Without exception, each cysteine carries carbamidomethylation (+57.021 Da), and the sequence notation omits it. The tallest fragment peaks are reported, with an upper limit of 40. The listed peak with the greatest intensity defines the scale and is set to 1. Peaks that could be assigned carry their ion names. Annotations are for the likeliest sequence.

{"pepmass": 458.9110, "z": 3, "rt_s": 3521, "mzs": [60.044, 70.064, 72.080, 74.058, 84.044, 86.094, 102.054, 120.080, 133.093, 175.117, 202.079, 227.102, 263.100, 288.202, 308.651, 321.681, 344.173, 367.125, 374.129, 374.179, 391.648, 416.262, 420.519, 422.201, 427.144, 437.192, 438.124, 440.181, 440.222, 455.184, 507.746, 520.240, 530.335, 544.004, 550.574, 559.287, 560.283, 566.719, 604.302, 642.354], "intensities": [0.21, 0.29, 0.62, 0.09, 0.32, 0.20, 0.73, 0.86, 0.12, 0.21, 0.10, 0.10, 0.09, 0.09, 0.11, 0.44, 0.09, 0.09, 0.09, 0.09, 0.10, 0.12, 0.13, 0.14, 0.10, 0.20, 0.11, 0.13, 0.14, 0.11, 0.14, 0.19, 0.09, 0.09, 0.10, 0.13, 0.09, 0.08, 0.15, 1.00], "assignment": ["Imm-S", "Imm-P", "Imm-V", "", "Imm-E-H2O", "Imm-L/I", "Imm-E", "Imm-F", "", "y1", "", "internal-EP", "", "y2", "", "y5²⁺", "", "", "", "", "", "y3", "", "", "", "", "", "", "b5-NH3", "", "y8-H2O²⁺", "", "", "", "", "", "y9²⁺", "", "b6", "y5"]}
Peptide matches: {"VGVSNFEPEQLR": "90%"}
Molecular formula: C60H95N17O20
Calculated mass: 1373.6939 Da
Precursor mass error: +12.5 ppm
Bond coverage: 6 of 11
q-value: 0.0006

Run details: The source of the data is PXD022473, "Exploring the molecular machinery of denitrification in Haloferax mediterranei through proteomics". Species: Haloferax mediterranei ATCC 33500. Recorded for this sample: strain: R-4 (ATCC 33500); material: membrane fraction (detergent micelles); genotype: wild type; treatment: anaerobic with 50 mM nitrate (denitrifying); time: 6 days anaerobic incubation; medium: 20% salt water with 0.5% yeast extract; extract: Triton X-100 solubilised membrane proteins; method: reversed-phase peptide LC, positive ESI QTOF, Auto MS/MS. The digestion used trypsin. For these spectra the fragmentation method was CID.